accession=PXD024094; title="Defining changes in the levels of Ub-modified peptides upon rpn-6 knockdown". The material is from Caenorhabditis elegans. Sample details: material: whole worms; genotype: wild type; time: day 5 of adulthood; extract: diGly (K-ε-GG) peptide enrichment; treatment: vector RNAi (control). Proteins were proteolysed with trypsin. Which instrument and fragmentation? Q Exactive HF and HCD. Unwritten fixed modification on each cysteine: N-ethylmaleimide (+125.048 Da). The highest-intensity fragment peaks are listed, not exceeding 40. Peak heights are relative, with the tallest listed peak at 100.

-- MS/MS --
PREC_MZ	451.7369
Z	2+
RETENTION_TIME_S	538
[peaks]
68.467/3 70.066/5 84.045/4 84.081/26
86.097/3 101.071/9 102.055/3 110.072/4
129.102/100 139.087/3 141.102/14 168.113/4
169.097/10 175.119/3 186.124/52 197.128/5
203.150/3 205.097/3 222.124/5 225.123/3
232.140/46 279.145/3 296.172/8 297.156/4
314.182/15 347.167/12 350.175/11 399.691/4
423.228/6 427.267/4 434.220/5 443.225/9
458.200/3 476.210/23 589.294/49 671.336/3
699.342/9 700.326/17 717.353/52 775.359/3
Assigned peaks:
84.045,imm E-H2O
84.081,imm K-NH3
86.097,imm L/I
101.071,imm Q
102.055,imm E
168.113,b2-H2O
169.097,b2-NH3
175.119,y1
186.124,b2
232.140,y2
296.172,b3-H2O
297.156,b3-NH3
314.182,b3
347.167,y3
350.175,y6-H2O 2+
423.228,y7 2+
427.267,b4
443.225,prec-NH3 2+
458.200,y4-H2O
476.210,y4
589.294,y5
671.336,b6
699.342,y6-H2O
700.326,y6-NH3
717.353,y6
ID: GKQLEDGR - secure, 99%
PTMs: none; Formula: C36H63N13O14; Calculated mass: 901.4617 Da; Precursor error: -2.8 ppm; Bonds covered: 7 of 7; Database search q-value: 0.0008; Precursor neutral mass: 901.459 Da; Peptide ends: one end was not made by the enzyme; Order not shown by the fragments: none